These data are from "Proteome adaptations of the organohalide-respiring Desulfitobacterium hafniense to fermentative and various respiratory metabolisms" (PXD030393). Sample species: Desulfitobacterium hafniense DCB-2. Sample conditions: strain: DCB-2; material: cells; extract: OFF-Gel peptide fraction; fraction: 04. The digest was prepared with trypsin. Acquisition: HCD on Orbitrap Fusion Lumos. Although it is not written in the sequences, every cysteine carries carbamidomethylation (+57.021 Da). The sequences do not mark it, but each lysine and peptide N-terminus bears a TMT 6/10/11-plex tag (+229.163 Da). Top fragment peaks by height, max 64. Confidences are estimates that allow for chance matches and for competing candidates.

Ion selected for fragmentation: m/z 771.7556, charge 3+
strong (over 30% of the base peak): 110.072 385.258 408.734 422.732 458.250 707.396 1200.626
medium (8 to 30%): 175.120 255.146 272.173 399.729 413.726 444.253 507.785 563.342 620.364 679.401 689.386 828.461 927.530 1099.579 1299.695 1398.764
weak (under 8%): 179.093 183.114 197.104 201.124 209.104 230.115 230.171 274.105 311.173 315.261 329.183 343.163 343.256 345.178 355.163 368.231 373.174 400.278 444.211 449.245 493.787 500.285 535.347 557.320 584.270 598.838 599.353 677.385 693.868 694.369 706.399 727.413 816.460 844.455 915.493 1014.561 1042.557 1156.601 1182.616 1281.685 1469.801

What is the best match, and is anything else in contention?
LGYGSHAVVTGDVTQVDLPR
Confidence: very high, 99%

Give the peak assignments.
immonium H (110.072) | y1 (175.120) | internal-VT-18 (183.114) | internal-VT (201.124) | internal-HA (209.104) | internal-TQ (230.115) | whole tag (230.171) | y2-17 (255.146) | y2 (272.173) | internal-TGD (274.105) | internal-VTQ-18 (311.173) | a1 (315.261) | internal-VTQ (329.183) | internal-QVD (343.163) | b1 (343.256) | y3-17 (368.231) | internal-VTGD (373.174) | y3 (385.258) | b2 (400.278) | b6-18^2 (413.726) | b6^2 (422.732) | internal-DVTQ (444.211) | b7-18^2 (449.245) | b7^2 (458.250) | y4 (500.285) | b8^2 (507.785) | a3 (535.347) | b9^2 (557.320) | b3 (563.342) | b10-18^2 (598.838) | y5 (599.353) | b4 (620.364) | a5 (679.401) | b5-18 (689.386) | b12^2 (693.868) | b12^2 M+1 (694.369) | b5 (707.396) | y6 (727.413) | a6 (816.460) | y7 (828.461) | b6 (844.455) | b7 (915.493) | y8 (927.530) | b8 (1014.561) | y9 (1042.557) | y10 (1099.579) | y11-18 (1182.616) | y11 (1200.626) | y12-18 (1281.685) | y12 (1299.695) | y13 (1398.764) | y14 (1469.801)